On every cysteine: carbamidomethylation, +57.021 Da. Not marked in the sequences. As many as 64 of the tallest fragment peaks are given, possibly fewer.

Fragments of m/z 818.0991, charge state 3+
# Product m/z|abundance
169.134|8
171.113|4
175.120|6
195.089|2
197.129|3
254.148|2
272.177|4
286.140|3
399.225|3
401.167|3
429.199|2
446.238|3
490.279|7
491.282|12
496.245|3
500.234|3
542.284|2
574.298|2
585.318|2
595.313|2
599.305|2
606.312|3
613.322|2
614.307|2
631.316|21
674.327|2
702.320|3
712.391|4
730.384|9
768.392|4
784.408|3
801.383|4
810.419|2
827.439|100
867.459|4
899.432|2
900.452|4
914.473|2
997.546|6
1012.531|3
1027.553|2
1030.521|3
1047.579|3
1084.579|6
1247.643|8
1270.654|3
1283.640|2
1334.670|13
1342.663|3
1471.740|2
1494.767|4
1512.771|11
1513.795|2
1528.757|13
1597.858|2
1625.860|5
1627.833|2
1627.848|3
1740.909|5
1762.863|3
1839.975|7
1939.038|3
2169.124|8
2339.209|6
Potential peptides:
  LGLDDVVLVGHSYSGIPVGQAAER, probability 0.99
PTMs: none; Backbone bonds with an ion: 20 of 23; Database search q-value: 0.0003; Protein: Alpha/beta hydrolase family protein (SRIMR7_37690, A0ABY3ZDP5); Position in protein: 63-86; Species: Streptomyces rimosus; Measured neutral mass: 2451.275 Da
Peak labels: 169.134 internal PV-CO, 171.113 b(2), 175.120 y(1), 195.089 internal GH, 197.129 internal PV, 286.140 internal GLD, 399.225 b(4), 401.167 internal GLDD, 429.199 internal DDVV, 446.238 y(4), 496.245 b(5)-H2O, 574.298 y(5), 595.313 b(6)-H2O, 613.322 b(6), 631.316 y(6), 712.391 b(7), 730.384 y(7), 810.419 y(8)-NH3, 827.439 y(8), 997.546 y(10), 1084.579 y(11), 1247.643 y(12), 1334.670 y(13), 1471.740 y(14), 1494.767 b(15)-H2O, 1512.771 b(15), 1528.757 y(15), 1597.858 a(16), 1625.860 b(16), 1627.833 y(16), 1740.909 y(17), 1839.975 y(18), 1939.038 y(19), 2339.209 y(23)

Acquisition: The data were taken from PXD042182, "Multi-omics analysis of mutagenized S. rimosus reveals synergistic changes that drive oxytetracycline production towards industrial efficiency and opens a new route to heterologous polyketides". The sample was taken from Streptomyces rimosus subsp. rimosus. Recorded for this sample: material: cells. Protease used: trypsin. Spectra were acquired on Q Exactive HF. Fragment peaks have been charge-reduced to 1+ wherever their charge could be determined.